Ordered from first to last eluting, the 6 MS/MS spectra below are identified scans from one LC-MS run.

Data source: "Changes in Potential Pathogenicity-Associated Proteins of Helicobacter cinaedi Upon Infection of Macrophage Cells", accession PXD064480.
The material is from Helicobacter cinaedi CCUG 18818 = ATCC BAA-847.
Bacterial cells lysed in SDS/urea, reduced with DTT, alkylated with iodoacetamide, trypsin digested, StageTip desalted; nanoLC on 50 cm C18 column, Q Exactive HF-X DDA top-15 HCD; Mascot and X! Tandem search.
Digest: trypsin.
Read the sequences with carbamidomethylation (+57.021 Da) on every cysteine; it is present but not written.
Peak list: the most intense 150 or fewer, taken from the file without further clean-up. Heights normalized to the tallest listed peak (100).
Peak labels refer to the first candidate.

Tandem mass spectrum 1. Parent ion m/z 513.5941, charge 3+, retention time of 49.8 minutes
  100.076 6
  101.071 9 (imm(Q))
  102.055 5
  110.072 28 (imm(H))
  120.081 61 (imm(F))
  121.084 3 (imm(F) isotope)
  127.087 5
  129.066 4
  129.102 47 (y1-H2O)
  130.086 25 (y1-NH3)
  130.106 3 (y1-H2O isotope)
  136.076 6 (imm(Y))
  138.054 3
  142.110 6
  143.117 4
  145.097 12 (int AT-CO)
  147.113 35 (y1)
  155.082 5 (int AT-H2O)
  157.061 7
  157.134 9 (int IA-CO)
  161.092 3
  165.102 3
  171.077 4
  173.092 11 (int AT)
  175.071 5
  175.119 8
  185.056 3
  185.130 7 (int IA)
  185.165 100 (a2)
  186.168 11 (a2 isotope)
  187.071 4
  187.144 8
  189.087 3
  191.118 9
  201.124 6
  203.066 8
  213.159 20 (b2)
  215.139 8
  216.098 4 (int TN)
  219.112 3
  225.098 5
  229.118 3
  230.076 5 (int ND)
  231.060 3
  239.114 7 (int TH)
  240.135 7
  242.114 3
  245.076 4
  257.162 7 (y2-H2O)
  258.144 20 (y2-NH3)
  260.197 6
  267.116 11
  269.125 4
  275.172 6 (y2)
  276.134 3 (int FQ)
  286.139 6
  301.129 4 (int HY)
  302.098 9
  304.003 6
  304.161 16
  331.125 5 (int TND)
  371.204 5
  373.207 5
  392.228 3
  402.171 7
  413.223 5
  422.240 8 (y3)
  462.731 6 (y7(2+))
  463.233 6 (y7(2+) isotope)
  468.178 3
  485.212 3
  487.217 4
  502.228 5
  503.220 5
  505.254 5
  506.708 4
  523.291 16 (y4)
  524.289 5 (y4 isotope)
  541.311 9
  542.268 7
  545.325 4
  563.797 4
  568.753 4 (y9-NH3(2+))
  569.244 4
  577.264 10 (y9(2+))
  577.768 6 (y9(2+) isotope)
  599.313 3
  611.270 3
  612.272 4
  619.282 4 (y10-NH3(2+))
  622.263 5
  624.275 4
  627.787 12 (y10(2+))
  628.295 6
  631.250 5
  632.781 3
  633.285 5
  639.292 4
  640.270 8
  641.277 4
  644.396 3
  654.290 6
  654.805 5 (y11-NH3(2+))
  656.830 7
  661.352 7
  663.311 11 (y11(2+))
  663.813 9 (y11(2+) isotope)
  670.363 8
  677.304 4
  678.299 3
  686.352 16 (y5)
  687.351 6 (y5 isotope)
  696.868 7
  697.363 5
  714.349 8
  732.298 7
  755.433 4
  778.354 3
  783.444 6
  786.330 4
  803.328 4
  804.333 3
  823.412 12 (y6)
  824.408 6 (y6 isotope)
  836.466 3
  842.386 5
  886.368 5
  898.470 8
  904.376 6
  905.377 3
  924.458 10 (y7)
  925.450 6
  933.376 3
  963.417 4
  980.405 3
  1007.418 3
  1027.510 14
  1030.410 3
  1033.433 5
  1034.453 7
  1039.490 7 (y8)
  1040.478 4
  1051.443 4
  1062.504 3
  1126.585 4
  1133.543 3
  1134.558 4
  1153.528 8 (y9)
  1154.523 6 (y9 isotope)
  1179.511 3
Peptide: VIATNDTHYTFQK with an M+1 precursor
Certainty: very strong
Explained intensity: 54%

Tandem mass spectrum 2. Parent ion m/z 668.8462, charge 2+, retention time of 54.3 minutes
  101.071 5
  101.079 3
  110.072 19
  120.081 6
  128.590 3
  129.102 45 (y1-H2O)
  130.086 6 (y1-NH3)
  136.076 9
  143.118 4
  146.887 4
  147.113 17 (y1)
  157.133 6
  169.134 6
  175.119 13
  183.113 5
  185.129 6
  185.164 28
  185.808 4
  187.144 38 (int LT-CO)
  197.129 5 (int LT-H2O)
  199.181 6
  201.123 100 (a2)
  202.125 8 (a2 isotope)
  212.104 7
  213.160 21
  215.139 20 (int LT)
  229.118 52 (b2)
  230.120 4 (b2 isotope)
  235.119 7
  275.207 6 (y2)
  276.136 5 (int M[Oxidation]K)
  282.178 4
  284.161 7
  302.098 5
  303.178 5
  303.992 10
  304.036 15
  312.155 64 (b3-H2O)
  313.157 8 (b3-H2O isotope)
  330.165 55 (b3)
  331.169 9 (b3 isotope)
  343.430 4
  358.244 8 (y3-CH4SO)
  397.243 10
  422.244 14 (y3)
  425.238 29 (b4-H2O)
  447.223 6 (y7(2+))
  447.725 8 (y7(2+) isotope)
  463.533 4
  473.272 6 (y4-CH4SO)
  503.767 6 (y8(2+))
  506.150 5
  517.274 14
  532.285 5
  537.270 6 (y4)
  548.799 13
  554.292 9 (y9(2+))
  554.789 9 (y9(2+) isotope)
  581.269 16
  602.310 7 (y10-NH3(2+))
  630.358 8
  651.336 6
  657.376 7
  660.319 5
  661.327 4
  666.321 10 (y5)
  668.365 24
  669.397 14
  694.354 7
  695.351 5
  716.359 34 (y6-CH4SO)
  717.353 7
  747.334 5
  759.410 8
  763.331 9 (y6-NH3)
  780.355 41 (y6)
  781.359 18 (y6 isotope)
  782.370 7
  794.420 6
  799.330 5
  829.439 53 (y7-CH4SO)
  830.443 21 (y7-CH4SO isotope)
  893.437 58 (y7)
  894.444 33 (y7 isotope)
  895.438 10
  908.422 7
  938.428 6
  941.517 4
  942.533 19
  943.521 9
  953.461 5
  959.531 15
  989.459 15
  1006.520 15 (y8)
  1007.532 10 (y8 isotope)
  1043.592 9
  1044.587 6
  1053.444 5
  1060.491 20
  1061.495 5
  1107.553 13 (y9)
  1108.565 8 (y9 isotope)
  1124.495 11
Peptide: DLTIINEDM[Oxidation]KK with an M+1 precursor
Certainty: very strong
Explained intensity: 62%

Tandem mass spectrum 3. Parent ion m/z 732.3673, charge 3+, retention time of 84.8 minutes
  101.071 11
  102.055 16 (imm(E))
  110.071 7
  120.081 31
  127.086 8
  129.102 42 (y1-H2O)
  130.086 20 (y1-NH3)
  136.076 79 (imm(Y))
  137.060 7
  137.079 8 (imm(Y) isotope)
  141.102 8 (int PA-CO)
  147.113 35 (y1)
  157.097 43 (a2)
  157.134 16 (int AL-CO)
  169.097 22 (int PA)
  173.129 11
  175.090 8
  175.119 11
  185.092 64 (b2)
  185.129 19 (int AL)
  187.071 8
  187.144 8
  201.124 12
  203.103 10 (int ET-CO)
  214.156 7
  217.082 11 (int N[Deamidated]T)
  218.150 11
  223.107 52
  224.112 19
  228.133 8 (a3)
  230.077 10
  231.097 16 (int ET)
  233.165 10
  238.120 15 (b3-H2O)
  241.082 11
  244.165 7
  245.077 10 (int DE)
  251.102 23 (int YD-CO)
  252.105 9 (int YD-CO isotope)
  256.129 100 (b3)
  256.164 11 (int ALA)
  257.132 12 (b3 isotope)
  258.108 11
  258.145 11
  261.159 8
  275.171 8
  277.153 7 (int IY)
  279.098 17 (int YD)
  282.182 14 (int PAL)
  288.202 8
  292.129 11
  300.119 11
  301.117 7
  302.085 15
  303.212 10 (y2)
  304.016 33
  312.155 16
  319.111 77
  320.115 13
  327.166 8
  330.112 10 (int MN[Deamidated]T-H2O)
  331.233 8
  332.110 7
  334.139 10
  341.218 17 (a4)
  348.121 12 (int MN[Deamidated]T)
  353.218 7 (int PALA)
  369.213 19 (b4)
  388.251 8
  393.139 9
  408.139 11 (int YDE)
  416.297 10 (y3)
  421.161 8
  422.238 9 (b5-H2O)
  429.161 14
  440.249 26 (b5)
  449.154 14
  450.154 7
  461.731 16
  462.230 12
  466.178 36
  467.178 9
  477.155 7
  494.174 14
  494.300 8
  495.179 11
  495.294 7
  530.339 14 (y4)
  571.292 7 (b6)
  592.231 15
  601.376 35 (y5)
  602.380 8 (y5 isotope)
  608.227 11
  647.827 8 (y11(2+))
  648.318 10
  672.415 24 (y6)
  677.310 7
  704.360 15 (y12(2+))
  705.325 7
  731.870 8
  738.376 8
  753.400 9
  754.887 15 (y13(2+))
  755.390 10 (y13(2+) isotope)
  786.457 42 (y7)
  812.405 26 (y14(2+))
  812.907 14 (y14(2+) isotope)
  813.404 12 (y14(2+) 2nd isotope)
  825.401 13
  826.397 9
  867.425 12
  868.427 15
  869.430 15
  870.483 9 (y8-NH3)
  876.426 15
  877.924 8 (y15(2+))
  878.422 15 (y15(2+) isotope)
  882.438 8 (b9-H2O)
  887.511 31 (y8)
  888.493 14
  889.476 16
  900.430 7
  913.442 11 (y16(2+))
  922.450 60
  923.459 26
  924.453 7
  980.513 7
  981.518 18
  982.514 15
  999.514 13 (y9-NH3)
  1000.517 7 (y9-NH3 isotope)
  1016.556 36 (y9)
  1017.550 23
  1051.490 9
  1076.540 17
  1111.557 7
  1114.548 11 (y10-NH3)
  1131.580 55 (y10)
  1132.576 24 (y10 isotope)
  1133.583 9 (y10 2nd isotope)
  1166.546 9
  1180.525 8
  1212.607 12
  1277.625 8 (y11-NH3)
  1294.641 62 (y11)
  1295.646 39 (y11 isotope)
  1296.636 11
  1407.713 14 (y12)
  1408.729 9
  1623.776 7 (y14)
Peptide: SPALAMN[Deamidated]TIYDETNAANLRK with an M+1 precursor
Certainty: strong
Explained intensity: 55%

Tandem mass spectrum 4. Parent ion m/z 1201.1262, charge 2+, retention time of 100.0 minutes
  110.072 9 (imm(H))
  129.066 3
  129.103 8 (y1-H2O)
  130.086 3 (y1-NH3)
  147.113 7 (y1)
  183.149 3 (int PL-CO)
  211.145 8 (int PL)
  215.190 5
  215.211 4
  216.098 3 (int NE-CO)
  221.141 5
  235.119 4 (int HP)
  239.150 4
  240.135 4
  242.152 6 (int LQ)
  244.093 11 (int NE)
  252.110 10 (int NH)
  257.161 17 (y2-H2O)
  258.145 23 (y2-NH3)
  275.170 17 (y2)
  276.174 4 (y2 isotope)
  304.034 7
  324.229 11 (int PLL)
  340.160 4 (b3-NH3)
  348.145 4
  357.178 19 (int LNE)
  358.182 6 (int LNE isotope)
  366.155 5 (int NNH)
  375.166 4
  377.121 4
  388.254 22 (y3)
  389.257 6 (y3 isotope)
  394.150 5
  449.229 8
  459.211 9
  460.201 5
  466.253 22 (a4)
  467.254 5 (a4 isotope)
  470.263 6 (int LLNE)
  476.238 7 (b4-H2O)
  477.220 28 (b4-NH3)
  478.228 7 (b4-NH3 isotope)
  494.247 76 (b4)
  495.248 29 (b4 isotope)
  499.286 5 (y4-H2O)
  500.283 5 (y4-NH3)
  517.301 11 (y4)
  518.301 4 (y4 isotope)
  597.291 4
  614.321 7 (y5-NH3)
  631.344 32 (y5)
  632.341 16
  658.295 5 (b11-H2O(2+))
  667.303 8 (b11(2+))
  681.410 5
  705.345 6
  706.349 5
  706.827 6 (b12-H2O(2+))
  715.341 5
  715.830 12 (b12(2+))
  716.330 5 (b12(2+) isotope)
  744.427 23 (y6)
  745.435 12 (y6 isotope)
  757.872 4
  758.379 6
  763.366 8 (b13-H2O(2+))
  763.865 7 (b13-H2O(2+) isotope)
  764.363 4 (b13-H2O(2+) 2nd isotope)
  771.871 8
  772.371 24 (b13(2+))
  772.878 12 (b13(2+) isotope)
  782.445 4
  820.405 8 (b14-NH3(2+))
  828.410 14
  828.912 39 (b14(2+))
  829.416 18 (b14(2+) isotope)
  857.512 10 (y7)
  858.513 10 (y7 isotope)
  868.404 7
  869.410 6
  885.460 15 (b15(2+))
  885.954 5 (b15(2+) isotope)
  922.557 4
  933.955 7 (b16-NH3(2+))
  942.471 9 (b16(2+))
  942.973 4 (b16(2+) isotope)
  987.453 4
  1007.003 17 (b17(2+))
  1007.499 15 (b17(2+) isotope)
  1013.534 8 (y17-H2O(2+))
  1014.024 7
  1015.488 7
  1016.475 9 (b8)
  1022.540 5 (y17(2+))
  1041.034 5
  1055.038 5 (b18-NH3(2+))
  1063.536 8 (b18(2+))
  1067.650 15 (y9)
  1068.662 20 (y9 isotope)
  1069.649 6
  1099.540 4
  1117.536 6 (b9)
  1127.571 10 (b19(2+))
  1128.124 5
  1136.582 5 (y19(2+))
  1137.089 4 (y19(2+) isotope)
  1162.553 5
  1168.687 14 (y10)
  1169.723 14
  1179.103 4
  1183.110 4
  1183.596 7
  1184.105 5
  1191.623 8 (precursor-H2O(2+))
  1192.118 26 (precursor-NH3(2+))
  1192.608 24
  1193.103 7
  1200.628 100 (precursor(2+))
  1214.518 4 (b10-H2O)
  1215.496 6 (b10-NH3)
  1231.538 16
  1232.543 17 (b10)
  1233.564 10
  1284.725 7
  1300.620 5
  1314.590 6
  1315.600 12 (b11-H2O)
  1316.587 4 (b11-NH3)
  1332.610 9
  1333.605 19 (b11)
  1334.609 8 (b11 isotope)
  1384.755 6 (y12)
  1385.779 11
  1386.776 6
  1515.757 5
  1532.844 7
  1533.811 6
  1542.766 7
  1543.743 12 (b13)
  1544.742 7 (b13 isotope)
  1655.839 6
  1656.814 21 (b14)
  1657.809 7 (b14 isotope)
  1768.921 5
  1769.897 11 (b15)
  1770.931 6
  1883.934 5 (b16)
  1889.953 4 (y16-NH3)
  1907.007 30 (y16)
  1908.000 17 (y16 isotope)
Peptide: KNNHPN[Deamidated]YFTDTPLLLNELQK with an M+1 precursor
Certainty: strong
Explained intensity: 75%

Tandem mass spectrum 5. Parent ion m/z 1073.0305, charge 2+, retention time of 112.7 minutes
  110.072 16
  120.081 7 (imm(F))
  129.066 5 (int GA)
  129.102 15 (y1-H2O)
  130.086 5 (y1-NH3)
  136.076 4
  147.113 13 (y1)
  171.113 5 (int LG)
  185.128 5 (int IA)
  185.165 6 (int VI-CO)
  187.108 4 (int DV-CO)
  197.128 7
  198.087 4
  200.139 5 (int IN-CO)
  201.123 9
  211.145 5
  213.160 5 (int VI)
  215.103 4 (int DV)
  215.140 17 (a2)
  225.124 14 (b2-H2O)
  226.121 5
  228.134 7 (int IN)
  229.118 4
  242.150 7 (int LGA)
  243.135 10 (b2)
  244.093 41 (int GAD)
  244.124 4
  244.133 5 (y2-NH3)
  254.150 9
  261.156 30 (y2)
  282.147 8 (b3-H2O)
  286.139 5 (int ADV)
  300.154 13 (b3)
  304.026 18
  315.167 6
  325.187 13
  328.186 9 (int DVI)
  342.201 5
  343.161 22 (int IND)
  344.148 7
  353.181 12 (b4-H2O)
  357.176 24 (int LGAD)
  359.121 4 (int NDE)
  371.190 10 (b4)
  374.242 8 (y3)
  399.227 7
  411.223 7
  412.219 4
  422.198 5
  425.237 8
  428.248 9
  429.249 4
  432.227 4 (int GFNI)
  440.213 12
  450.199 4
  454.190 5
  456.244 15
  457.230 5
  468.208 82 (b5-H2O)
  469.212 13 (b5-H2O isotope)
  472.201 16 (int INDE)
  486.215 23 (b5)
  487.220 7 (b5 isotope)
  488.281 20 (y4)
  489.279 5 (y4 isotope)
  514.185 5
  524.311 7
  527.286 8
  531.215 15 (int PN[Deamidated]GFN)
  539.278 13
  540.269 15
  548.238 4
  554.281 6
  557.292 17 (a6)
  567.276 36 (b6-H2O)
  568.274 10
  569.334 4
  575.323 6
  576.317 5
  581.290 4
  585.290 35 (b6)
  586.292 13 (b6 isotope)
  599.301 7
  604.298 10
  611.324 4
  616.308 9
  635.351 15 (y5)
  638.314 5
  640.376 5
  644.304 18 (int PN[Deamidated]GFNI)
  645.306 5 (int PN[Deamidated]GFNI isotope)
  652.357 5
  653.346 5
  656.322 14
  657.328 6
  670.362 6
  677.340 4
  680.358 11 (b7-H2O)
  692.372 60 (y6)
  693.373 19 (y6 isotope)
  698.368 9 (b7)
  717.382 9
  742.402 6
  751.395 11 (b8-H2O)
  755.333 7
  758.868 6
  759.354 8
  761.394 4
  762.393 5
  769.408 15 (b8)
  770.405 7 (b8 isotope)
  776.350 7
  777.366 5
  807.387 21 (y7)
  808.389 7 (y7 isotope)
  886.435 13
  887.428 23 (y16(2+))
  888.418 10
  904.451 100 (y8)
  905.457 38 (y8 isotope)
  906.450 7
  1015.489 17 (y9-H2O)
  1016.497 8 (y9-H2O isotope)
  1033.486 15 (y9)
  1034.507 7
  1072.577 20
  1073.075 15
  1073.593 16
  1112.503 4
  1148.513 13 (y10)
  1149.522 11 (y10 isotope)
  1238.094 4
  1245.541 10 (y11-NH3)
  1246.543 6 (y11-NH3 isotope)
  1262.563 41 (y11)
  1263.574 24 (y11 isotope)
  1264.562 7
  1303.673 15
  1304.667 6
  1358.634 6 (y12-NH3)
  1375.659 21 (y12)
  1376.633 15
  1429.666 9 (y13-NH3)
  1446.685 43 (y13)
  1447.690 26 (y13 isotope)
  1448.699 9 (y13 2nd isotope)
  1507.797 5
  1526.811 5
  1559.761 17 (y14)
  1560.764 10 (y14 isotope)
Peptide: ELGADVIAINDEPN[Deamidated]GFNINK with an M+1 precursor
Certainty: strong
Explained intensity: 68%

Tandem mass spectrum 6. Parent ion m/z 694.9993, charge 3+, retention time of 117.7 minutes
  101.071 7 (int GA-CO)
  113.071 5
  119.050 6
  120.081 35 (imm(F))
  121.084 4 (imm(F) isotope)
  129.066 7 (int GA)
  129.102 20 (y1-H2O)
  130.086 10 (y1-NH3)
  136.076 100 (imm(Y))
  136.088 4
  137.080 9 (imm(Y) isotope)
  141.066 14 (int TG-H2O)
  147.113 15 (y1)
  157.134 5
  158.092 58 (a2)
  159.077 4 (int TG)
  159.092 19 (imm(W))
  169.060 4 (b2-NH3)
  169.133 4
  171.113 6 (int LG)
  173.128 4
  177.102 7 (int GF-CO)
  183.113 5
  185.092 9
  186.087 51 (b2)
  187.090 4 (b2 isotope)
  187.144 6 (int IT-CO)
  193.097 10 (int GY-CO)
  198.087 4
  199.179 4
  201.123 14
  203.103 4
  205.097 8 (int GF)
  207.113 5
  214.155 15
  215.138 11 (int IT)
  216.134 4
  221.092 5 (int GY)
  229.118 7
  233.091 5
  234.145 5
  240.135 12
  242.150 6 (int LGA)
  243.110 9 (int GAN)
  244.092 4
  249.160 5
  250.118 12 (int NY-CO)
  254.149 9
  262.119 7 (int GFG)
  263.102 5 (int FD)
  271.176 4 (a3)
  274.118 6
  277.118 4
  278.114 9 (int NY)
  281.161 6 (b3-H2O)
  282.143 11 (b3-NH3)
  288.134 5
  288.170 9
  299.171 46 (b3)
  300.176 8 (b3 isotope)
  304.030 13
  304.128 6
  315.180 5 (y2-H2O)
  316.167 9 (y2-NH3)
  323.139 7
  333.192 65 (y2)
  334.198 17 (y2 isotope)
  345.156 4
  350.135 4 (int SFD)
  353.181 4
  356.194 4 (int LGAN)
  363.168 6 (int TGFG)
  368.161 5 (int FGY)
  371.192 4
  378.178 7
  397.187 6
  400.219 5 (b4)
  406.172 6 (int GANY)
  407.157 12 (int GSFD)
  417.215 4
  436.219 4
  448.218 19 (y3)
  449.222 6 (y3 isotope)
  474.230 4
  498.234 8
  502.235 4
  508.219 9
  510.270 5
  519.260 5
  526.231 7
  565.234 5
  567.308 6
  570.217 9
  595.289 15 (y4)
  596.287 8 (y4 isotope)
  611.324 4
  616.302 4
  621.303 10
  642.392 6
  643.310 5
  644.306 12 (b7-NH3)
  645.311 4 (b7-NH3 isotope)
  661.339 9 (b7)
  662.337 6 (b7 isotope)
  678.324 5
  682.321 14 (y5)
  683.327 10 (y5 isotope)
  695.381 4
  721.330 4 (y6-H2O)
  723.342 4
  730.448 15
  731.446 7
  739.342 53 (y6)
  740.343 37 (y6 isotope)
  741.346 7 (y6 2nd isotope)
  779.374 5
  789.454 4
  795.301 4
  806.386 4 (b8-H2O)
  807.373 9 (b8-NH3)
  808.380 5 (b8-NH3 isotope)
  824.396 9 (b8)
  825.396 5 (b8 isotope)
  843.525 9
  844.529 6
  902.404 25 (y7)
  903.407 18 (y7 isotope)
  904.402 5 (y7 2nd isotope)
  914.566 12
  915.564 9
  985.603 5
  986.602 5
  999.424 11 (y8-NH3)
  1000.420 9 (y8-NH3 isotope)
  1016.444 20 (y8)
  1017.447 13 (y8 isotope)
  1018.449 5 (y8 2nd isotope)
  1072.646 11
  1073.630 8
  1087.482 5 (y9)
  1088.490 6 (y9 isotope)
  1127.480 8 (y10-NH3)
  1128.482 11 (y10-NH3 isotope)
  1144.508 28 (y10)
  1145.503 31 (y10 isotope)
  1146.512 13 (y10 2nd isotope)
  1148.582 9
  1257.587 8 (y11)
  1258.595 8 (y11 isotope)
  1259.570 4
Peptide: NAITGFGYLGANYGSFDWK with an M+2 precursor
Certainty: very strong
Explained intensity: 72%